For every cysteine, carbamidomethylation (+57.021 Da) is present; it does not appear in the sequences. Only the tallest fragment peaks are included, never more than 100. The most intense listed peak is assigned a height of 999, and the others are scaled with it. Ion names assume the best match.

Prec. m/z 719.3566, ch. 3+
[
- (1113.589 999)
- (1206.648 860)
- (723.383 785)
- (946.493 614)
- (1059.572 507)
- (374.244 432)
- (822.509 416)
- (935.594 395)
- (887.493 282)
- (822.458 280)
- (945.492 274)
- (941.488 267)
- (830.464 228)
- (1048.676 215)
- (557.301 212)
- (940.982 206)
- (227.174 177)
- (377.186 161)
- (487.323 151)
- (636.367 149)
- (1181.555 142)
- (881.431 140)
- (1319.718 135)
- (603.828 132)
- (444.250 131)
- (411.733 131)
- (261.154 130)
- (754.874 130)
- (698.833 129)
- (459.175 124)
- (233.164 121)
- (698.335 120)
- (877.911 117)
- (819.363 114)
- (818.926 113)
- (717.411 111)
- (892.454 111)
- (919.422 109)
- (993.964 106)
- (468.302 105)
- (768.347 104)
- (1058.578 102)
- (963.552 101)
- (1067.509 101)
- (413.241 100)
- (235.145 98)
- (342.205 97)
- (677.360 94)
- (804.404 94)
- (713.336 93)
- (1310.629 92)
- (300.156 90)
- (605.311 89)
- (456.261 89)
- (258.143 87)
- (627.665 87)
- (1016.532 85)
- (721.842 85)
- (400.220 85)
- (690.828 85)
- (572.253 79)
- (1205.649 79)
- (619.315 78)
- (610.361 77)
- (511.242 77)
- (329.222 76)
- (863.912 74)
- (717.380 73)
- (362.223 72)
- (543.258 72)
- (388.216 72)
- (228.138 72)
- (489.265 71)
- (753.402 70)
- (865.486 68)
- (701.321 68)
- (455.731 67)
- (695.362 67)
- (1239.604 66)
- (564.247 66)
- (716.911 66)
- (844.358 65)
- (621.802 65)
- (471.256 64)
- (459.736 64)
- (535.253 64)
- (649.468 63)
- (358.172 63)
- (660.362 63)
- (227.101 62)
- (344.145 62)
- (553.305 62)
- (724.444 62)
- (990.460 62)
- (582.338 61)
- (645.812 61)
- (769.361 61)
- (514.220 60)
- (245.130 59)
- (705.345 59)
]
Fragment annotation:
ion	m/z
y(5)+	636.367
y(11)++	660.362
y(12)++	753.402
y(13)++	818.926
y(14)++	892.454
y(15)++	940.982
y(15)++ isotope	941.488
y(8)+	963.552
y(11)+	1319.718
Call: GSMPFMWEQVVDLTYKPK (prob. 90%)
Calculated monoisotopic mass: 2155.0482 Da
Mass error: -0.1 ppm
Bond coverage: 7 of 17
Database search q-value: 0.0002

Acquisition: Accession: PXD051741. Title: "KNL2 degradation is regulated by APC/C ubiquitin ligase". The origin of the sample is Arabidopsis thaliana. Recorded for this sample: extract: IgG bead affinity purification, in-gel tryptic digest. Proteins were subjected to digestion with trypsin. Measurements were performed with maXis as the instrument.